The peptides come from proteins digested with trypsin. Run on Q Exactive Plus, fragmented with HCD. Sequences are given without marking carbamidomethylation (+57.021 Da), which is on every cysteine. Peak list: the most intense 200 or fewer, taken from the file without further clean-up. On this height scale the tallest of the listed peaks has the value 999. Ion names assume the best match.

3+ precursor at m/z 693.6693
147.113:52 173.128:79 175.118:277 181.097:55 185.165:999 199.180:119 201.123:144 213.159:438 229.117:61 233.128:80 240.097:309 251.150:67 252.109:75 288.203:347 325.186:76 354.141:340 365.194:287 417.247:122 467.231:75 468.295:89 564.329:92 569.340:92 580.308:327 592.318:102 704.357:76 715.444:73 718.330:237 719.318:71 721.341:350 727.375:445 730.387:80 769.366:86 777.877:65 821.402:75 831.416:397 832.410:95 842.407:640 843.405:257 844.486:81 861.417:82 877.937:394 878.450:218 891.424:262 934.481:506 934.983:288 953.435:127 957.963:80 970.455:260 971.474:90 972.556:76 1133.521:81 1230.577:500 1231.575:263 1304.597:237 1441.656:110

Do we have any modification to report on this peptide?
None to report.

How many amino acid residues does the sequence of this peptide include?
16 amino acid residues.

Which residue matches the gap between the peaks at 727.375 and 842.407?
Peak-to-peak difference 115.032; matches aspartate (D), residue mass 115.027.

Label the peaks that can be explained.
y1 = 175.118 | y2 = 288.203 | y3 = 417.247 | y4 = 580.308 | y5 = 727.375 | y6 = 842.407 | y7 = 970.455 | y8 = 1133.521 | y9 = 1230.577 | y7-NH3 = 953.435 | b2-H2O = 240.097 | b3-H2O = 354.141 | b4-H2O = 467.231 | b6-H2O = 718.330 | b6-NH3 = 719.318 | b7-H2O = 831.416 | internal HL = 251.150 | internal NH = 252.109 | internal LNH = 365.194 | y6 M+1 = 843.405 | y9 M+1 = 1231.575

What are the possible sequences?
1) EQNLNHLPYQDFYEIR (99%)

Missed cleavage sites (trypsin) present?
Missed cleavages: none.

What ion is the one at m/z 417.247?
The m/z 417.247 peak is y3, meaning the last 3 residues (EIR), charge 1+.

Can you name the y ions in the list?
y1, y2, y3, y4, y5, y6, y7, y8 and y9.

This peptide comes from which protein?
2-hydroxy-3-keto-5-methylthiopentenyl-1-phosphate phosphatase (mtnX, O31667, Bacillus subtilis), residues 196 to 211.